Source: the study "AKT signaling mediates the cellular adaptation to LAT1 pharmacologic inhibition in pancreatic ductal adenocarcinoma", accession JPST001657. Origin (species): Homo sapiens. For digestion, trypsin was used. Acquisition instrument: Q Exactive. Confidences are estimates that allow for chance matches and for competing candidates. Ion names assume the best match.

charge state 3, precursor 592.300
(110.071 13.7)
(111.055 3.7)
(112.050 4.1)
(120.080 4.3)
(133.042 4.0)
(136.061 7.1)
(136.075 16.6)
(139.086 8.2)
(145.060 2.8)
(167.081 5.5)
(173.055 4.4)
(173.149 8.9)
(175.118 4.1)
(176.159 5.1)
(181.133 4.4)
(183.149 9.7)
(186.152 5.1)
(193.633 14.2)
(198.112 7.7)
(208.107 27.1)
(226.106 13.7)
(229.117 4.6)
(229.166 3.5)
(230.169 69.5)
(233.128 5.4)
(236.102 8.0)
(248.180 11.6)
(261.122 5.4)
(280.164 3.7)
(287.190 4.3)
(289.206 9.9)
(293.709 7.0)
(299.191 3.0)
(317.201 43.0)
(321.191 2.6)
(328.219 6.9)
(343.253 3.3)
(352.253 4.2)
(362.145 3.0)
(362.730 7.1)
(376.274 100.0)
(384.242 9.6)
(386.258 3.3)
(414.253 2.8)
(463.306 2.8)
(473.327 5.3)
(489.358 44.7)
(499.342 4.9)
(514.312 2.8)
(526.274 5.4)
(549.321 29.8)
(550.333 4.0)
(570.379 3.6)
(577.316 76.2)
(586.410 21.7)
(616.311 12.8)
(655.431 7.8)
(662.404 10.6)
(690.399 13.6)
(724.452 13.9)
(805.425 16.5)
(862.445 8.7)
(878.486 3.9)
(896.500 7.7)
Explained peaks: y1 (376.274); y2 (489.358); y3 (586.410); y3++ (293.709); b1 (317.201); b2 (414.253); b3 (577.316); b4 (690.399); b5 (805.425); b6 (862.445); y4-H3PO4 (655.431); y4-H3PO4++ (328.219); a1 (289.206); a2 (386.258); a3 (549.321); a4 (662.404); internal-DG-CO (145.060); internal-DG (173.055); internal-ID (229.117); internal-PY-CO (233.128); internal-PY (261.122); imm C(cam) (133.042); imm Y (136.075); cleaved tag (230.169)
Match: (+229.16)-SPYIDGC(+57.02)S(+79.97)PIK(+229.16) (prob. 0.99)
PTMs: a TMT 6/10/11-plex tag on the N-terminus, carbamidomethylation on C7, phosphorylation on S8 and a TMT 6/10/11-plex tag on K11; Matched intensity: 65%; Backbone bonds with an ion: 9 of 10; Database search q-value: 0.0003; Species: Homo sapiens; Residues whose order the peaks leave open: C7-S8